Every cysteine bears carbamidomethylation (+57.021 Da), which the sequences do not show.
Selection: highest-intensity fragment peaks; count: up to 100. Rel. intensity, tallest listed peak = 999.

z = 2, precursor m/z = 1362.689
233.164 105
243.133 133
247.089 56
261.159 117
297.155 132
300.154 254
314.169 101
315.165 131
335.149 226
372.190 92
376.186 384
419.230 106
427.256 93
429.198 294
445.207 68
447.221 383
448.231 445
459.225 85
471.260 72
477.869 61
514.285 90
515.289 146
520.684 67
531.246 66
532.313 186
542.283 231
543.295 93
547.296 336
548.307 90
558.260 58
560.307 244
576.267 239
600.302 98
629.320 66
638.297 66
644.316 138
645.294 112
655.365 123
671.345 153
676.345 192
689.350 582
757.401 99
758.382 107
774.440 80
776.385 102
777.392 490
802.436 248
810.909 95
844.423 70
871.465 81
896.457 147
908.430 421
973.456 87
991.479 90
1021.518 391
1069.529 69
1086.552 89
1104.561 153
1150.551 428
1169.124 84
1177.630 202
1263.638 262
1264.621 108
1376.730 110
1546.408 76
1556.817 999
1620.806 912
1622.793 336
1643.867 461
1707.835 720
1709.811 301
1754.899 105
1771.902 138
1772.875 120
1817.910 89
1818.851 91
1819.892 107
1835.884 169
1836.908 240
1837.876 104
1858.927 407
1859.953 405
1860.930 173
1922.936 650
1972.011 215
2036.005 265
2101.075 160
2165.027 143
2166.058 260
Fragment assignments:
233.164,a2
243.133,internal-LE
261.159,b2
300.154,internal-LDA
314.169,internal-ALE
335.149,y2
376.186,b3
419.230,a4
427.256,internal-ALEL
429.198,internal-DALE
445.207,internal-SPM[Oxidation]L
447.221,b4
448.231,y3
471.260,internal-PM[Oxidation]LL
532.313,a5
542.283,b5-H2O
543.295,b5-H2O iso1
547.296,y4
548.307,y4 iso1
560.307,b5
600.302,internal-PM[Oxidation]LLE
671.345,b6-H2O
676.345,y5
689.350,b6
774.440,a7
777.392,y6
802.436,b7
810.909,y13²⁺
871.465,b8-H2O
908.430,y7
1021.518,y8
1086.552,b10-H2O
1104.561,b10
1150.551,y9
1263.638,y10
1264.621,y10 iso1
1376.730,y11
1556.817,b14-H2O
1620.806,y13
1643.867,y14-CH4SO
1707.835,y14
1771.902,y15-CH4SO
1817.910,y15-H2O
1818.851,y15-NH3
1835.884,y15
1836.908,y15 iso1
1858.927,y16-CH4SO
1859.953,y16-CH4SO iso1
1860.930,y16-CH4SO iso2
1922.936,y16
1972.011,y17-CH4SO
2036.005,y17
2101.075,y18-CH4SO
2165.027,y18
2166.058,y18 iso1
Hits:
#1 FLDALELSQSPM[Oxidation]LLELMTEVLCR (99%)
Modified residues: oxidation on M12 | Monoisotopic mass: 2723.3584 Da | Intensity explained: 79% | Backbone bonds with an ion: 19 of 22 | From protein: DNA-dependent protein kinase catalytic subunit (PRKDC, P78527) | Location: 1746-1768 | Organism: Homo sapiens | Neutral mass: 2723.363 Da | Order not shown by the fragments: F1-L2, P11-M12, C22-R23

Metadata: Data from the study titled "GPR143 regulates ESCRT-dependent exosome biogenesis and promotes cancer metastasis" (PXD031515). The material is from Homo sapiens. Instrument used: Q Exactive.